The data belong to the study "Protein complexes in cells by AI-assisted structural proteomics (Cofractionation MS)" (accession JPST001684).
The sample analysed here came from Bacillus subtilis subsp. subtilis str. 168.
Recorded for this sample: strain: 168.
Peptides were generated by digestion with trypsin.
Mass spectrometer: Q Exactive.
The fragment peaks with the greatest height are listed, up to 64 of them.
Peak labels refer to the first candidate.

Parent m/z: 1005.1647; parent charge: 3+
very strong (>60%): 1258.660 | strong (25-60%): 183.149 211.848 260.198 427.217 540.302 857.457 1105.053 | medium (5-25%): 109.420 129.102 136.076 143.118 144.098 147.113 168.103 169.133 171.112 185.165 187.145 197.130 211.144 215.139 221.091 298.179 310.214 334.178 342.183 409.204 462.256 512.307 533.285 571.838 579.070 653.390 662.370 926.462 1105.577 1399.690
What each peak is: 147.113: y1 +K, 260.198: y2 +L, 462.256: y4 +SD, 662.370: y6 +SI, 926.462: y16++, 1105.053: y19++ +LML, 221.091: b2 +YG, 334.178: b3 +L, 129.102: y1-H2O, 136.076: imm(Y)
Possible identities:
1. YGLEDQVLMLGNQDRVEDLYSISDLK	90%
Modifications: none
Formula: C131H209N33O46S
Matched intensity: 24%
Cleavages seen: 8 of 25
Source protein: N-acetyl-alpha-D-glucosaminyl L-malate synthase (bshA, P42982)
Protein's organism: Bacillus subtilis
Observed mass: 3012.472 Da
Order taken from the database: Y1-G2, E4-V7, L8-L10, G11-Y20, S21-I22, S23-D24